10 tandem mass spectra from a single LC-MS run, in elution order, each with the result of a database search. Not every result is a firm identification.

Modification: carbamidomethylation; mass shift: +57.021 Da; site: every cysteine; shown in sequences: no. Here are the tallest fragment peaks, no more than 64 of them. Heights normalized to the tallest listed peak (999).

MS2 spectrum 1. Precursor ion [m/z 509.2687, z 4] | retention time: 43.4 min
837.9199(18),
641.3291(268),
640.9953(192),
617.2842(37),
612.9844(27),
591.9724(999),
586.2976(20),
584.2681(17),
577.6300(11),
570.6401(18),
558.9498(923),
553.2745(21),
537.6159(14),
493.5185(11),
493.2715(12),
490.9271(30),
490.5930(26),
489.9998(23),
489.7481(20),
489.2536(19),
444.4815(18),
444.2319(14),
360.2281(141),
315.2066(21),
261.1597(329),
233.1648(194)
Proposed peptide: IFVPARNNM[+15.9949]QSGVNNTKK, probability 0.60
Peak labels:
837.9199(18) [y15++],
641.3291(268) [y17+++ M+1],
640.9953(192) [y17+++],
617.2842(37) [unassigned],
612.9844(27) [unassigned],
591.9724(999) [y16+++],
586.2976(20) [unassigned],
584.2681(17) [unassigned],
577.6300(11) [unassigned],
570.6401(18) [unassigned],
558.9498(923) [y15+++],
553.2745(21) [y10-NH3++],
537.6159(14) [unassigned],
493.5185(11) [precursor-CH4SO++++ M+1],
493.2715(12) [precursor-CH4SO++++],
490.9271(30) [unassigned],
490.5930(26) [unassigned],
489.9998(23) [unassigned],
489.7481(20) [unassigned],
489.2536(19) [unassigned],
444.4815(18) [y16++++ M+1],
444.2319(14) [y16++++],
360.2281(141) [b3],
315.2066(21) [unassigned],
261.1597(329) [b2],
233.1648(194) [a2]

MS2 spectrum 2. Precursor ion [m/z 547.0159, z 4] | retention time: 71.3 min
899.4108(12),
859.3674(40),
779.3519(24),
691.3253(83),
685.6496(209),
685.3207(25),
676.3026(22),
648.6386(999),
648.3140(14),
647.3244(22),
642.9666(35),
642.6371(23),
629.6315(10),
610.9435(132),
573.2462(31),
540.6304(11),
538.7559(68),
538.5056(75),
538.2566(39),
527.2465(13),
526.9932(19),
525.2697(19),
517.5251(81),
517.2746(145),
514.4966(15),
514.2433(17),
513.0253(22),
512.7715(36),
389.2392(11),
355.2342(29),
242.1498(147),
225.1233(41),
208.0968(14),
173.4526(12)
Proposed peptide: LQLLCGEHKSENEEELEK, probability 0.90
Formula: C91H149N25O35S | Calculated mass: 2184.0369 Da | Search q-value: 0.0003 | Order not fixed by the main ion series: G6-E13, L16-K18
Peak labels:
899.4108(12) [unassigned],
859.3674(40) [y14++],
779.3519(24) [y13++],
691.3253(83) [y17+++],
685.6496(209) [unassigned],
685.3207(25) [unassigned],
676.3026(22) [unassigned],
648.6386(999) [y16+++],
648.3140(14) [unassigned],
647.3244(22) [y5],
642.9666(35) [unassigned],
642.6371(23) [unassigned],
629.6315(10) [unassigned],
610.9435(132) [y15+++],
573.2462(31) [y14+++],
540.6304(11) [unassigned],
538.7559(68) [unassigned],
538.5056(75) [unassigned],
538.2566(39) [unassigned],
527.2465(13) [unassigned],
526.9932(19) [unassigned],
525.2697(19) [unassigned],
517.5251(81) [unassigned],
517.2746(145) [unassigned],
514.4966(15) [unassigned],
514.2433(17) [unassigned],
513.0253(22) [unassigned],
512.7715(36) [unassigned],
389.2392(11) [y3],
355.2342(29) [b3],
242.1498(147) [b2],
225.1233(41) [b2-NH3],
208.0968(14) [unassigned],
173.4526(12) [unassigned]

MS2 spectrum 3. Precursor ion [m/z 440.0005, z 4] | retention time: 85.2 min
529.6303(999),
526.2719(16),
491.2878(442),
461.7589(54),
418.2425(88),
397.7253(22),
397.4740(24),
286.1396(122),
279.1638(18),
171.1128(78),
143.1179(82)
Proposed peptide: GLDPARVNVPVIGGHAGK, probability 0.60
Peak labels:
529.6303(999) [y16+++],
526.2719(16) [y6],
491.2878(442) [y15+++],
461.7589(54) [b9++],
418.2425(88) [y9++],
397.7253(22) [y16++++ M+1],
397.4740(24) [y16++++],
286.1396(122) [b3],
279.1638(18) [y9+++],
171.1128(78) [b2],
143.1179(82) [a2]

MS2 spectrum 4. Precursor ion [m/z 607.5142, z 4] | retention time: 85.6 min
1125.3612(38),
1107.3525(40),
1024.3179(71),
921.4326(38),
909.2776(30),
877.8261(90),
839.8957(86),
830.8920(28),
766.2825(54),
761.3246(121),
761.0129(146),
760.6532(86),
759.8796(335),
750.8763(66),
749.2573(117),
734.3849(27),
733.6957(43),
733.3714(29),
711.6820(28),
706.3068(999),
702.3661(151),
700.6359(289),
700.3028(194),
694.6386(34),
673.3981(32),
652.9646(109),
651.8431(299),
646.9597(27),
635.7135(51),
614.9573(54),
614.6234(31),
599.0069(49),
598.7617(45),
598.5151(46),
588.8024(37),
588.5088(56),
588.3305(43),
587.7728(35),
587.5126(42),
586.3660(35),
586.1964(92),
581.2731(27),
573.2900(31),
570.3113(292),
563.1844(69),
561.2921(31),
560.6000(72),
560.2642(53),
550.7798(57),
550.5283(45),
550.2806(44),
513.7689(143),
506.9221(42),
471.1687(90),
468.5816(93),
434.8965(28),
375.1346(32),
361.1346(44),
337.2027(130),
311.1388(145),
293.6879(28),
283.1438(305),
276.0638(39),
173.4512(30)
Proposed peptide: FYCDYCDTYLTHDSPSVRK, probability 0.99
Formula: C106H151N27O35S2 | Calculated mass: 2426.0307 Da | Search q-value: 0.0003 | Order not fixed by the main ion series: T11-D13, P15-K19
Peak labels:
1125.3612(38) [b8],
1107.3525(40) [b8-H2O],
1024.3179(71) [b7],
921.4326(38) [y15++],
909.2776(30) [unassigned],
877.8261(90) [b13++],
839.8957(86) [y14++],
830.8920(28) [y14-H2O++],
766.2825(54) [unassigned],
761.3246(121) [unassigned],
761.0129(146) [unassigned],
760.6532(86) [y18+++],
759.8796(335) [y13++],
750.8763(66) [y13-H2O++],
749.2573(117) [b5],
734.3849(27) [unassigned],
733.6957(43) [unassigned],
733.3714(29) [unassigned],
711.6820(28) [unassigned],
706.3068(999) [y17+++],
702.3661(151) [y12++],
700.6359(289) [unassigned],
700.3028(194) [unassigned],
694.6386(34) [unassigned],
673.3981(32) [y6],
652.9646(109) [y16+++],
651.8431(299) [y11++],
646.9597(27) [unassigned],
635.7135(51) [unassigned],
614.9573(54) [y15+++ M+1],
614.6234(31) [y15+++],
599.0069(49) [unassigned],
598.7617(45) [unassigned],
598.5151(46) [unassigned],
588.8024(37) [unassigned],
588.5088(56) [unassigned],
588.3305(43) [unassigned],
587.7728(35) [unassigned],
587.5126(42) [unassigned],
586.3660(35) [y5],
586.1964(92) [b4],
581.2731(27) [unassigned],
573.2900(31) [unassigned],
570.3113(292) [y10++],
563.1844(69) [unassigned],
561.2921(31) [unassigned],
560.6000(72) [y14+++ M+1],
560.2642(53) [y14+++],
550.7798(57) [unassigned],
550.5283(45) [unassigned],
550.2806(44) [unassigned],
513.7689(143) [y9++],
506.9221(42) [y13+++],
471.1687(90) [b3],
468.5816(93) [y12+++],
434.8965(28) [y11+++],
375.1346(32) [unassigned],
361.1346(44) [unassigned],
337.2027(130) [y6++],
311.1388(145) [b2],
293.6879(28) [y5++],
283.1438(305) [a2],
276.0638(39) [int(CD)],
173.4512(30) [unassigned]

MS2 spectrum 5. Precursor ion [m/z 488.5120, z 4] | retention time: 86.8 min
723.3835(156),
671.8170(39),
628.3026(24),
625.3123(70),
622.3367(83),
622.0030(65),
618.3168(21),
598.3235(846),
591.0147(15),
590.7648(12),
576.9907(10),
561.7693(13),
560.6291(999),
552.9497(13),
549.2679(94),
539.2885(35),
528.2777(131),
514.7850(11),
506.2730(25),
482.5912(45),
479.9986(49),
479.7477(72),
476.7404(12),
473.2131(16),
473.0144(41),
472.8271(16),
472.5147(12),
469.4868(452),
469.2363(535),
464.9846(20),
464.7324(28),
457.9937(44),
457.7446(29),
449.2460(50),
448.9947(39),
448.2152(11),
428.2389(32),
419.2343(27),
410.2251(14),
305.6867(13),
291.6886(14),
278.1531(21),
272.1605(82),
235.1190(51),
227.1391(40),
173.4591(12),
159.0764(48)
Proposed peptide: SAIPHPLIM[+15.9949]GVIRECGGK, probability 0.90
Formula: C84H143N25O24S2 | Calculated mass: 1950.0179 Da | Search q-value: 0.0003 | Order not fixed by the main ion series: P6-L7, M9-K18
Peak labels:
723.3835(156) [y13++],
671.8170(39) [unassigned],
628.3026(24) [unassigned],
625.3123(70) [unassigned],
622.3367(83) [y17+++ M+1],
622.0030(65) [y17+++],
618.3168(21) [y11++],
598.3235(846) [y16+++],
591.0147(15) [unassigned],
590.7648(12) [unassigned],
576.9907(10) [unassigned],
561.7693(13) [y10++],
560.6291(999) [y15+++],
552.9497(13) [unassigned],
549.2679(94) [unassigned],
539.2885(35) [unassigned],
528.2777(131) [y14+++],
514.7850(11) [unassigned],
506.2730(25) [b5],
482.5912(45) [y13+++],
479.9986(49) [unassigned],
479.7477(72) [y9-NH3++],
476.7404(12) [unassigned],
473.2131(16) [unassigned],
473.0144(41) [unassigned],
472.8271(16) [unassigned],
472.5147(12) [precursor-CH4SO++++],
469.4868(452) [unassigned],
469.2363(535) [unassigned],
464.9846(20) [unassigned],
464.7324(28) [unassigned],
457.9937(44) [unassigned],
457.7446(29) [unassigned],
449.2460(50) [y16++++ M+1],
448.9947(39) [y16++++],
448.2152(11) [unassigned],
428.2389(32) [unassigned],
419.2343(27) [unassigned],
410.2251(14) [unassigned],
305.6867(13) [unassigned],
291.6886(14) [unassigned],
278.1531(21) [unassigned],
272.1605(82) [b3],
235.1190(51) [int(PH)],
227.1391(40) [unassigned],
173.4591(12) [unassigned],
159.0764(48) [b2]

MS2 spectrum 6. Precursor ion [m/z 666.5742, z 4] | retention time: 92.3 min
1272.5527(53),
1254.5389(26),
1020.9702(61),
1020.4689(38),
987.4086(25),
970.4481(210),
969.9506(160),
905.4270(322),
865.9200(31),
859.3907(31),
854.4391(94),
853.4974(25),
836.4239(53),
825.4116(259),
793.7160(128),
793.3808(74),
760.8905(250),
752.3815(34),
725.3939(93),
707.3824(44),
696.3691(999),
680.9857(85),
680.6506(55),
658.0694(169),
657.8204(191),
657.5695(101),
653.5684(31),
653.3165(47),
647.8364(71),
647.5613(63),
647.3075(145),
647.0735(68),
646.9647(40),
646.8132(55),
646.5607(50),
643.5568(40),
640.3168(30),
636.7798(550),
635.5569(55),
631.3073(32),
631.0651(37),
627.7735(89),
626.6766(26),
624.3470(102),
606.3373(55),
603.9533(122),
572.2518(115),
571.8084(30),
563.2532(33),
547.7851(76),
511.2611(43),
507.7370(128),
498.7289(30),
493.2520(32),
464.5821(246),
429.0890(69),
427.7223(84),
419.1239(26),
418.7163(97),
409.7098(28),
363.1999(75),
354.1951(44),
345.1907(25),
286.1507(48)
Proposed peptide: ERPQLTECEEPSIYSPAFPREK, probability 0.90
Formula: C116H179N31O39S | Calculated mass: 2662.2697 Da | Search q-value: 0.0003 | Order not fixed by the main ion series: E1-R2, P3-Q4, S12-I13, Y14-K22
Peak labels:
1272.5527(53) [b10],
1254.5389(26) [b10-H2O],
1020.9702(61) [y17++ M+1],
1020.4689(38) [y17++],
987.4086(25) [unassigned],
970.4481(210) [y16++ M+1],
969.9506(160) [y16++],
905.4270(322) [y15++],
865.9200(31) [unassigned],
859.3907(31) [unassigned],
854.4391(94) [b7],
853.4974(25) [unassigned],
836.4239(53) [b7-H2O],
825.4116(259) [y14++],
793.7160(128) [y20+++ M+1],
793.3808(74) [y20+++],
760.8905(250) [y13++],
752.3815(34) [y13-NH3++],
725.3939(93) [b6],
707.3824(44) [b6-H2O],
696.3691(999) [y12++],
680.9857(85) [y17+++ M+1],
680.6506(55) [y17+++],
658.0694(169) [unassigned],
657.8204(191) [unassigned],
657.5695(101) [unassigned],
653.5684(31) [unassigned],
653.3165(47) [unassigned],
647.8364(71) [y11++],
647.5613(63) [unassigned],
647.3075(145) [unassigned],
647.0735(68) [unassigned],
646.9647(40) [y16+++],
646.8132(55) [unassigned],
646.5607(50) [unassigned],
643.5568(40) [unassigned],
640.3168(30) [unassigned],
636.7798(550) [b10++],
635.5569(55) [unassigned],
631.3073(32) [unassigned],
631.0651(37) [unassigned],
627.7735(89) [b10-H2O++],
626.6766(26) [unassigned],
624.3470(102) [b5],
606.3373(55) [b5-H2O],
603.9533(122) [y15+++],
572.2518(115) [unassigned],
571.8084(30) [unassigned],
563.2532(33) [b9-H2O++],
547.7851(76) [y9++],
511.2611(43) [b4],
507.7370(128) [b8++],
498.7289(30) [b8-H2O++],
493.2520(32) [b4-H2O],
464.5821(246) [y12+++],
429.0890(69) [unassigned],
427.7223(84) [b7++],
419.1239(26) [int(ECE)],
418.7163(97) [b7-H2O++],
409.7098(28) [unassigned],
363.1999(75) [b6++],
354.1951(44) [b6-H2O++],
345.1907(25) [unassigned],
286.1507(48) [b2]

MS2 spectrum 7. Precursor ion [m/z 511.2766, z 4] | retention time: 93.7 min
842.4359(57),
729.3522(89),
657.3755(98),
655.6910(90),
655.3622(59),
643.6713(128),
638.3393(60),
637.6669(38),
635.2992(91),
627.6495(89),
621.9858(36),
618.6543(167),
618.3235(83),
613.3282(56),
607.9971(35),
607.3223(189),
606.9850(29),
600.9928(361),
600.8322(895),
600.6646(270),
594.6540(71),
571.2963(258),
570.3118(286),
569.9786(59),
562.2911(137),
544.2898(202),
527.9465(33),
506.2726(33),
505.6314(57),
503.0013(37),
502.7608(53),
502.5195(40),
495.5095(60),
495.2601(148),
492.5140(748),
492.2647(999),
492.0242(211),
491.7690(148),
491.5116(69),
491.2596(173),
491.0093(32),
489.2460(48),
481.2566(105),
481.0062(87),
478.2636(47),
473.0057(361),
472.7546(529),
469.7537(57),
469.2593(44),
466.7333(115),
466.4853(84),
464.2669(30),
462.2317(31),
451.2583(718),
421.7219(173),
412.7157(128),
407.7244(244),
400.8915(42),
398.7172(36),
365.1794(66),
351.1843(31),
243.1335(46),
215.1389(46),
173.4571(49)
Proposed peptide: LEDRNTLLADERNELLK, probability 0.90
Formula: C86H148N26O31 | Calculated mass: 2041.0804 Da | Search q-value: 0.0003 | Order not fixed by the main ion series: D3-T6, A9-D10, E11-K17
Peak labels:
842.4359(57) [b7],
729.3522(89) [b6],
657.3755(98) [y11++],
655.6910(90) [unassigned],
655.3622(59) [unassigned],
643.6713(128) [y16+++],
638.3393(60) [unassigned],
637.6669(38) [unassigned],
635.2992(91) [unassigned],
627.6495(89) [unassigned],
621.9858(36) [unassigned],
618.6543(167) [unassigned],
618.3235(83) [unassigned],
613.3282(56) [unassigned],
607.9971(35) [unassigned],
607.3223(189) [unassigned],
606.9850(29) [unassigned],
600.9928(361) [unassigned],
600.8322(895) [y10++],
600.6646(270) [unassigned],
594.6540(71) [unassigned],
571.2963(258) [b10++],
570.3118(286) [unassigned],
569.9786(59) [unassigned],
562.2911(137) [b10-H2O++],
544.2898(202) [y9++],
527.9465(33) [unassigned],
506.2726(33) [unassigned],
505.6314(57) [unassigned],
503.0013(37) [unassigned],
502.7608(53) [unassigned],
502.5195(40) [unassigned],
495.5095(60) [unassigned],
495.2601(148) [unassigned],
492.5140(748) [unassigned],
492.2647(999) [unassigned],
492.0242(211) [unassigned],
491.7690(148) [unassigned],
491.5116(69) [unassigned],
491.2596(173) [unassigned],
491.0093(32) [unassigned],
489.2460(48) [unassigned],
481.2566(105) [unassigned],
481.0062(87) [unassigned],
478.2636(47) [b8++],
473.0057(361) [unassigned],
472.7546(529) [unassigned],
469.7537(57) [b8-NH3++],
469.2593(44) [b8-H2O++],
466.7333(115) [unassigned],
466.4853(84) [unassigned],
464.2669(30) [unassigned],
462.2317(31) [unassigned],
451.2583(718) [y7++],
421.7219(173) [b7++],
412.7157(128) [b7-H2O++],
407.7244(244) [unassigned],
400.8915(42) [y10+++],
398.7172(36) [unassigned],
365.1794(66) [b6++],
351.1843(31) [unassigned],
243.1335(46) [b2],
215.1389(46) [a2],
173.4571(49) [unassigned]

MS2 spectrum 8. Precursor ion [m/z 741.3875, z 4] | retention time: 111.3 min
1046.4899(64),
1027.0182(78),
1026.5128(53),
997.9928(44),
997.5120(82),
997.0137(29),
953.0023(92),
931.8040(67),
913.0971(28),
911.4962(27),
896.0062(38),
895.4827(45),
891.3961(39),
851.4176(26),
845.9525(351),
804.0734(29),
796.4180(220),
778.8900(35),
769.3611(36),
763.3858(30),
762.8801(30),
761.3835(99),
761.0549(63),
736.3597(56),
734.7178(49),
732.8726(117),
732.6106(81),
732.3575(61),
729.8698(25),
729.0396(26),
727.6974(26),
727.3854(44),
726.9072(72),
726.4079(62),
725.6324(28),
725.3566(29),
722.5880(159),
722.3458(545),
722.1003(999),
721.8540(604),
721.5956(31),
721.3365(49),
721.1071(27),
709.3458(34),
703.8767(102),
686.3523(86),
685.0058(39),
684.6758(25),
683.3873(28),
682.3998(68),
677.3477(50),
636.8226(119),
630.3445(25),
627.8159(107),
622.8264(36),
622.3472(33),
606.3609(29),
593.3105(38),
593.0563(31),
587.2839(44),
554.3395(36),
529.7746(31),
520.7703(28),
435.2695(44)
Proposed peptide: GLNRIQTQM[+15.9949]DVVNAFQSGSSIQGALRR, probability 0.90
Formula: C123H208N42O41S | Calculated mass: 2961.5203 Da | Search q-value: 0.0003 | Order not fixed by the main ion series: G1-I5, T7-Q8, N13-A14, Q16-R27
Peak labels:
1046.4899(64) [unassigned],
1027.0182(78) [y19++ M+1],
1026.5128(53) [y19++],
997.9928(44) [unassigned],
997.5120(82) [unassigned],
997.0137(29) [unassigned],
953.0023(92) [y18++],
931.8040(67) [unassigned],
913.0971(28) [unassigned],
911.4962(27) [b8],
896.0062(38) [unassigned],
895.4827(45) [y17++],
891.3961(39) [unassigned],
851.4176(26) [unassigned],
845.9525(351) [y16++],
804.0734(29) [unassigned],
796.4180(220) [y15++],
778.8900(35) [b14++],
769.3611(36) [unassigned],
763.3858(30) [unassigned],
762.8801(30) [unassigned],
761.3835(99) [y21+++ M+1],
761.0549(63) [y21+++],
736.3597(56) [unassigned],
734.7178(49) [unassigned],
732.8726(117) [unassigned],
732.6106(81) [unassigned],
732.3575(61) [unassigned],
729.8698(25) [unassigned],
729.0396(26) [unassigned],
727.6974(26) [unassigned],
727.3854(44) [unassigned],
726.9072(72) [unassigned],
726.4079(62) [unassigned],
725.6324(28) [unassigned],
725.3566(29) [unassigned],
722.5880(159) [unassigned],
722.3458(545) [unassigned],
722.1003(999) [unassigned],
721.8540(604) [unassigned],
721.5956(31) [unassigned],
721.3365(49) [unassigned],
721.1071(27) [unassigned],
709.3458(34) [unassigned],
703.8767(102) [y13++],
686.3523(86) [b12++],
685.0058(39) [y19+++ M+1],
684.6758(25) [y19+++],
683.3873(28) [y6-NH3],
682.3998(68) [b6],
677.3477(50) [b12-H2O++],
636.8226(119) [b11++],
630.3445(25) [y12++],
627.8159(107) [b11-H2O++],
622.8264(36) [unassigned],
622.3472(33) [unassigned],
606.3609(29) [unassigned],
593.3105(38) [unassigned],
593.0563(31) [unassigned],
587.2839(44) [b10++],
554.3395(36) [b5],
529.7746(31) [b9++],
520.7703(28) [b9-H2O++],
435.2695(44) [unassigned]

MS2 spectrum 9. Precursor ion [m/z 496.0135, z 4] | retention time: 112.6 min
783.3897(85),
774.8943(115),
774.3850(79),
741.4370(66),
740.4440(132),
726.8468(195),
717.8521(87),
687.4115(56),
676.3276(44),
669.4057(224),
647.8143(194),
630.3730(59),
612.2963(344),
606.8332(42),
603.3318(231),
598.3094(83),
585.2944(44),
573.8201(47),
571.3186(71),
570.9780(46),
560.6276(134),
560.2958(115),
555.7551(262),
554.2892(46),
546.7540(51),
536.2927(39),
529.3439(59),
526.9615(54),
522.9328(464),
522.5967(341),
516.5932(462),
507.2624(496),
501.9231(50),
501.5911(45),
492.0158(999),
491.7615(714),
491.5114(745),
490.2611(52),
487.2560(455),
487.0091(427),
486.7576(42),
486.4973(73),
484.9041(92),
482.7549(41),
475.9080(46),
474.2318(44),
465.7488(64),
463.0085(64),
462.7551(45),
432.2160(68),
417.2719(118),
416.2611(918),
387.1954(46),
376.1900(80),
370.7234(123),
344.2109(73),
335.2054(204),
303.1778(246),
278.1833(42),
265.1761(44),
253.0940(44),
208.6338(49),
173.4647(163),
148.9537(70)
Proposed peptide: DHKQELTEELAGTILQR, probability 0.99
Formula: C84H141N25O30 | Calculated mass: 1980.0276 Da | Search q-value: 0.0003 | Order not fixed by the main ion series: D1-H2, K3-L6, T7-E9, Q16-R17
Peak labels:
783.3897(85) [b14++],
774.8943(115) [unassigned],
774.3850(79) [b14-H2O++],
741.4370(66) [unassigned],
740.4440(132) [y7-H2O],
726.8468(195) [b13++],
717.8521(87) [b13-H2O++],
687.4115(56) [y6],
676.3276(44) [b12++],
669.4057(224) [y6-H2O],
647.8143(194) [b11++],
630.3730(59) [unassigned],
612.2963(344) [b10++],
606.8332(42) [y11-H2O++],
603.3318(231) [unassigned],
598.3094(83) [unassigned],
585.2944(44) [unassigned],
573.8201(47) [unassigned],
571.3186(71) [unassigned],
570.9780(46) [unassigned],
560.6276(134) [b15+++ M+1],
560.2958(115) [b15+++],
555.7551(262) [b9++],
554.2892(46) [unassigned],
546.7540(51) [b9-H2O++],
536.2927(39) [unassigned],
529.3439(59) [y4],
526.9615(54) [unassigned],
522.9328(464) [b14+++ M+1],
522.5967(341) [b14+++],
516.5932(462) [unassigned],
507.2624(496) [unassigned],
501.9231(50) [unassigned],
501.5911(45) [unassigned],
492.0158(999) [precursor-NH3++++ M+1],
491.7615(714) [precursor-NH3++++],
491.5114(745) [precursor-H2O++++],
490.2611(52) [unassigned],
487.2560(455) [unassigned],
487.0091(427) [unassigned],
486.7576(42) [unassigned],
486.4973(73) [unassigned],
484.9041(92) [b13+++],
482.7549(41) [unassigned],
475.9080(46) [unassigned],
474.2318(44) [unassigned],
465.7488(64) [unassigned],
463.0085(64) [unassigned],
462.7551(45) [unassigned],
432.2160(68) [b11+++],
417.2719(118) [unassigned],
416.2611(918) [y3],
387.1954(46) [unassigned],
376.1900(80) [b6++],
370.7234(123) [y7-H2O++],
344.2109(73) [y6++],
335.2054(204) [y6-H2O++],
303.1778(246) [y2],
278.1833(42) [unassigned],
265.1761(44) [y4++],
253.0940(44) [b2],
208.6338(49) [y3++],
173.4647(163) [unassigned],
148.9537(70) [unassigned]

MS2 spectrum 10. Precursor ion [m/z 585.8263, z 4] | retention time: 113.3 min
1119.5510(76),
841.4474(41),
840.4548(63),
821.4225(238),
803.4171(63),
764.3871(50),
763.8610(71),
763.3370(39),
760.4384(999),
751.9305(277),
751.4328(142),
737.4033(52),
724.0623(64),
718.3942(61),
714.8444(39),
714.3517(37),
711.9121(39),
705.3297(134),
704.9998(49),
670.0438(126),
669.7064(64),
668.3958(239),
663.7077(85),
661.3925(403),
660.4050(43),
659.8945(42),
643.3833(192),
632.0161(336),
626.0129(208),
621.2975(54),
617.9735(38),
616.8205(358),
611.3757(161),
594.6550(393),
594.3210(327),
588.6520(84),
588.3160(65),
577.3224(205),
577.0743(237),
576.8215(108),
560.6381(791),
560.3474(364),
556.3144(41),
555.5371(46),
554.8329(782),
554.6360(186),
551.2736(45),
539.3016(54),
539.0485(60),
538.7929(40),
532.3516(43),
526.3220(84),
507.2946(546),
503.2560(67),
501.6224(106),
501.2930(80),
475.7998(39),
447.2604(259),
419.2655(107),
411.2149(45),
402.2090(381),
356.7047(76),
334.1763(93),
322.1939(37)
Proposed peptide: LGYILTCPSNLGTGLRAGVHIK, probability 0.99
Formula: C104H174N30O29S | Calculated mass: 2339.2784 Da | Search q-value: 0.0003 | Order not fixed by the main ion series: L1-G2, G14-K22
Peak labels:
1119.5510(76) [b10],
841.4474(41) [unassigned],
840.4548(63) [y16++],
821.4225(238) [b7],
803.4171(63) [b7-H2O],
764.3871(50) [unassigned],
763.8610(71) [unassigned],
763.3370(39) [unassigned],
760.4384(999) [y15++],
751.9305(277) [y15-NH3++],
751.4328(142) [y15-H2O++],
737.4033(52) [unassigned],
724.0623(64) [y20+++],
718.3942(61) [unassigned],
714.8444(39) [unassigned],
714.3517(37) [unassigned],
711.9121(39) [y14++],
705.3297(134) [unassigned],
704.9998(49) [unassigned],
670.0438(126) [y19+++ M+1],
669.7064(64) [y19+++],
668.3958(239) [y13++],
663.7077(85) [unassigned],
661.3925(403) [b6],
660.4050(43) [unassigned],
659.8945(42) [unassigned],
643.3833(192) [b6-H2O],
632.0161(336) [y18+++],
626.0129(208) [unassigned],
621.2975(54) [unassigned],
617.9735(38) [unassigned],
616.8205(358) [unassigned],
611.3757(161) [y12++],
594.6550(393) [y17+++ M+1],
594.3210(327) [y17+++],
588.6520(84) [unassigned],
588.3160(65) [unassigned],
577.3224(205) [unassigned],
577.0743(237) [unassigned],
576.8215(108) [unassigned],
560.6381(791) [y16+++],
560.3474(364) [b5],
556.3144(41) [unassigned],
555.5371(46) [unassigned],
554.8329(782) [y11++],
554.6360(186) [unassigned],
551.2736(45) [unassigned],
539.3016(54) [unassigned],
539.0485(60) [unassigned],
538.7929(40) [unassigned],
532.3516(43) [a5],
526.3220(84) [y10++],
507.2946(546) [y15+++],
503.2560(67) [unassigned],
501.6224(106) [unassigned],
501.2930(80) [unassigned],
475.7998(39) [y9++],
447.2604(259) [b4],
419.2655(107) [a4],
411.2149(45) [unassigned],
402.2090(381) [unassigned],
356.7047(76) [unassigned],
334.1763(93) [b3],
322.1939(37) [unassigned]

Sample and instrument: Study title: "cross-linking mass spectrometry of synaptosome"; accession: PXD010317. The sample material stems from Mus musculus. Cross-linking mass spectrometry with the MS-cleavable cross-linker DSSO was used to map protein-protein interactions and complex architecture in synaptosome and microsome fractions from mouse hippocampus and cerebellum. Each preparation was fractionated by strong cation exchange and the later, higher-charged fractions were analysed by LC-MS. Proteolysis: trypsin. Spectra were recorded on LTQ Orbitrap Elite using CID fragmentation.